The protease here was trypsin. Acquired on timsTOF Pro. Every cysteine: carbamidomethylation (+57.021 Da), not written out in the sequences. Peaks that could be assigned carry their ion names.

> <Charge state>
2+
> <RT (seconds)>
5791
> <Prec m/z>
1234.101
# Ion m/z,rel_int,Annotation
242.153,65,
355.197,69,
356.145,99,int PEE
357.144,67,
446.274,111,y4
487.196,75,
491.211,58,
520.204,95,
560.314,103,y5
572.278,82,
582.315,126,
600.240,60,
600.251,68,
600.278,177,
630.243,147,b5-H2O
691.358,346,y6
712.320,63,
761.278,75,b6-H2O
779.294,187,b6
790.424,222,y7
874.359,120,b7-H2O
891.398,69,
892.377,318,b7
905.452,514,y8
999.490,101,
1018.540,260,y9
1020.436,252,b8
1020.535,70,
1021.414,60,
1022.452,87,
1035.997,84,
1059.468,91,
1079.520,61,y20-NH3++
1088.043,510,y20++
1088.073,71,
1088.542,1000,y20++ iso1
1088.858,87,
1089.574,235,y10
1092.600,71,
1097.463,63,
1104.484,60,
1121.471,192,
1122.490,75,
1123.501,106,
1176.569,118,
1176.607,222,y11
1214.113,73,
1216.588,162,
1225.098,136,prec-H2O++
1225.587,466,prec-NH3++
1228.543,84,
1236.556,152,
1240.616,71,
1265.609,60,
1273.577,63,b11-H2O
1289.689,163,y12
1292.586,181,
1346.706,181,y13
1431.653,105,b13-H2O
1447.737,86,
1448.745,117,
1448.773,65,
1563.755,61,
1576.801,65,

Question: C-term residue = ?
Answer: That is arginine (R).

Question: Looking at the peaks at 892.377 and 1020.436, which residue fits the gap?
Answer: The difference is 128.059, which corresponds to glutamine (Q), residue mass 128.059.

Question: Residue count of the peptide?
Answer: Residue count: 22.

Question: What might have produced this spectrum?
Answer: EYPEEMIQTGISAIDVMNSIAR
Assignment confidence: 99%

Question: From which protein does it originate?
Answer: Vacuolar proton pump subunit B (EDS130_LOCUS17634, A0A814KS23, Adineta ricciae), residues 181 to 202; it is shared, with other genes numbering 14.

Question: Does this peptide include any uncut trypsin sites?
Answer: No missed sites.

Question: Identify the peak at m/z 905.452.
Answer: Assignment for m/z 905.452: y8, i.e. the last 8 residues (DVMNSIAR), charge 1+.

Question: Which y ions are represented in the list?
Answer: y4, y5, y6, y7, y8, y9, y10, y11, y12, y13 and y20.